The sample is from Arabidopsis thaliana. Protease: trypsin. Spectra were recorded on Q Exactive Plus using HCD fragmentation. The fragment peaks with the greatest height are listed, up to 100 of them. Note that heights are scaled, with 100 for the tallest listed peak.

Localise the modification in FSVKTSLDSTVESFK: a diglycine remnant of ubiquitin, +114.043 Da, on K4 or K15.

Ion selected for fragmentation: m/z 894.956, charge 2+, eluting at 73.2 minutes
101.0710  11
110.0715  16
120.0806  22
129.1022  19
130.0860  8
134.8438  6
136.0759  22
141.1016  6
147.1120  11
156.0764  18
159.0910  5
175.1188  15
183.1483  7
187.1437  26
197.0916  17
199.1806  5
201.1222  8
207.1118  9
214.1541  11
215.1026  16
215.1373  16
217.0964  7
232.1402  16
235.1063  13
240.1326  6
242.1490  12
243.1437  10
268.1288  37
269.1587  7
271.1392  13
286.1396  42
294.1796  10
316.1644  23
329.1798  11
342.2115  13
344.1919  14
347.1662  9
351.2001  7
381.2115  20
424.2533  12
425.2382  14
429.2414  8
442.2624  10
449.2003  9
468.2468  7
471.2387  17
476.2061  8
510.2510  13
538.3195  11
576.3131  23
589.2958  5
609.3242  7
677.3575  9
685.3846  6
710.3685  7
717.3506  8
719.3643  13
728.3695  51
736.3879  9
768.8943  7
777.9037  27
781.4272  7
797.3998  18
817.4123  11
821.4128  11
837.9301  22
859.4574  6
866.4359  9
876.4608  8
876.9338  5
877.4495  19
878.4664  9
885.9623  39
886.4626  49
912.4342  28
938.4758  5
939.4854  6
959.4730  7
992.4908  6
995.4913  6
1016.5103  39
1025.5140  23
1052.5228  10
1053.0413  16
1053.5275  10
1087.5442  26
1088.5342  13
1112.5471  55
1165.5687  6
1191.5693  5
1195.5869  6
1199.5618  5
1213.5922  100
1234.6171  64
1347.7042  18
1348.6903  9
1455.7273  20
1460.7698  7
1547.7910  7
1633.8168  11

So it is K4: FSVK(+114.04)TSLDSTVESFK. The evidence from y8 at 912.4342, y10 at 1112.5471 and y11 at 1213.5922 fits K4 and not K15.

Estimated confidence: very strong
Labelled peaks: 147.1120 [y1 +K]; 294.1796 [y2 +F]; 381.2115 [y3 +S]; 510.2510 [y4 +E]; 609.3242 [y5 +V]; 710.3685 [y6 +T]; 797.3998 [y7 +S]; 912.4342 [y8 +D]; 1025.5140 [y9 +L]; 1112.5471 [y10 +S]; 1213.5922 [y11 +T]; 1455.7273 [y12 +K(+114.04)]; 728.3695 [y12^2+]; 777.9037 [y13^2+ +V]; 821.4128 [y14^2+ +S]; 235.1063 [b2 +FS]; 576.3131 [b4 +VK(+114.04)]; 677.3575 [b5 +T]; 992.4908 [b8 +SLD]; 129.1022 [y1-18]; 130.0860 [y1-17]; 1195.5869 [y11-18]; 719.3643 [y12-18^2+]; 768.8943 [y13-18^2+]; 217.0964 [b2-18]; 316.1644 [b3-18]; 859.4574 [b7-18]; 207.1118 [a2]; 885.9623 [p-18^2+]; 429.2414 [internal SVK(+114.04)]; 120.0806 [imm F]; 886.4626 [p-18^2+ isotope]